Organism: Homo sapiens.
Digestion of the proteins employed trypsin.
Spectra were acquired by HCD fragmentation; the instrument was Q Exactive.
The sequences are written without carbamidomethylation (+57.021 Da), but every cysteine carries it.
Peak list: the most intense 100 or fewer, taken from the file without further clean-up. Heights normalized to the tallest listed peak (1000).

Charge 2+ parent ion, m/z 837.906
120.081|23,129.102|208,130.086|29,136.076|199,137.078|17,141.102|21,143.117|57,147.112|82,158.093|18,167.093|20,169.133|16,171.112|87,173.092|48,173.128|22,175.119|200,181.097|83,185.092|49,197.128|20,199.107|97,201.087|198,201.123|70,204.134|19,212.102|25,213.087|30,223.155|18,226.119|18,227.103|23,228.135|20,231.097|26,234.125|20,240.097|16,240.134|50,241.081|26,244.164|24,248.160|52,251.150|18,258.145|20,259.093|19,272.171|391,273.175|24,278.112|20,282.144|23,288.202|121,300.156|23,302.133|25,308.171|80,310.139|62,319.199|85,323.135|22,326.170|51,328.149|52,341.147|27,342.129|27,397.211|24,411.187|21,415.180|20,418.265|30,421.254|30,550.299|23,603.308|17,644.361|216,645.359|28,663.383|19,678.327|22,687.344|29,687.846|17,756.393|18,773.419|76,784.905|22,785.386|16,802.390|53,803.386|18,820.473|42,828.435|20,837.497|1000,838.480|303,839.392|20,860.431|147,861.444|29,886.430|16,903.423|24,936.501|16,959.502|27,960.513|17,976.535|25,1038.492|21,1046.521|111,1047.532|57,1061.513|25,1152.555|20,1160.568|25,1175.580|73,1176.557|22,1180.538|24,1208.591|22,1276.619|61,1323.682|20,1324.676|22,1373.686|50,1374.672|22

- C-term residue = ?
  Lysine (K).

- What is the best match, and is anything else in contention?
    AETPTESVSEPEVATK	near certain, 99%

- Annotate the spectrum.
  y6 = 644.361; y1-H2O = 129.102; b2 = 201.087; y8 = 860.431; y10 = 1046.521; y3 = 319.199; y1 = 147.112; y11 = 1175.580; int ETP-H2O = 310.139; y12 = 1276.619; y10 isotope = 1047.532; y15²⁺ = 802.390; int ETP = 328.149; y2 = 248.160; int PEV = 326.170; y13 = 1373.686; a2 = 173.092; y4 = 418.265; y13²⁺ = 687.344; y1-NH3 = 130.086; y6 isotope = 645.359; y9 = 959.502; b3 = 302.133; int PEVA = 397.211; int TPT = 300.156; int TPT-H2O = 282.144; y13-H2O²⁺ = 678.327; int PTES = 415.180; y13²⁺ isotope = 687.846; y9 isotope = 960.513

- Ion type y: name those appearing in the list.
  y1, y2, y3, y4, y6, y8, y9, y10, y11, y12, y13 and y15.

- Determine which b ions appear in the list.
  b2 and b3.